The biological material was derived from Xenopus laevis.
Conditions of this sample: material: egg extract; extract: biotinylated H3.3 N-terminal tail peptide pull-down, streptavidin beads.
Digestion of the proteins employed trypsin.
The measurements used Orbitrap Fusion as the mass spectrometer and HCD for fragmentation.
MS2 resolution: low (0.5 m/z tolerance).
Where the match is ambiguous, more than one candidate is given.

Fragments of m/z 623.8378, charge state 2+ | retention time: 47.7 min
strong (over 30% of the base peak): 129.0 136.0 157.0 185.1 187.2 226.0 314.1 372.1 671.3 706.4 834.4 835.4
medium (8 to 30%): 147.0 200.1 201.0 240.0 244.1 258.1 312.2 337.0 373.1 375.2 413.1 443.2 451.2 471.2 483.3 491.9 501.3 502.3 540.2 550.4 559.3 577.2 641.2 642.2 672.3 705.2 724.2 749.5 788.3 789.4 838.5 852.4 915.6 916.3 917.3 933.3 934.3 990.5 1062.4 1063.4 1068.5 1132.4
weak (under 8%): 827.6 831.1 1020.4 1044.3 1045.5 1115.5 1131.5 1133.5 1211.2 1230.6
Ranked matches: {"ALEVYGLEPQK": 0.99}
Error: +0.4 ppm
Intensity explained: 59%
Backbone bonds with an ion: 7 of 10
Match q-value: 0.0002
Species: Xenopus laevis
Assignments:
y1-H2O 129.0
imm Y 136.0
y1 147.0
a2 157.0
b2 185.1
y2-NH3 258.1
b3 314.1
y3 372.1
y3 isotope 373.1
b4 413.1
y4-H2O 483.3
y4 501.3
y6 671.3
y6 isotope 672.3
y7 834.4
y7 isotope 835.4
y8 933.3
y9-NH3 1045.5
y9 1062.4
y9 isotope 1063.4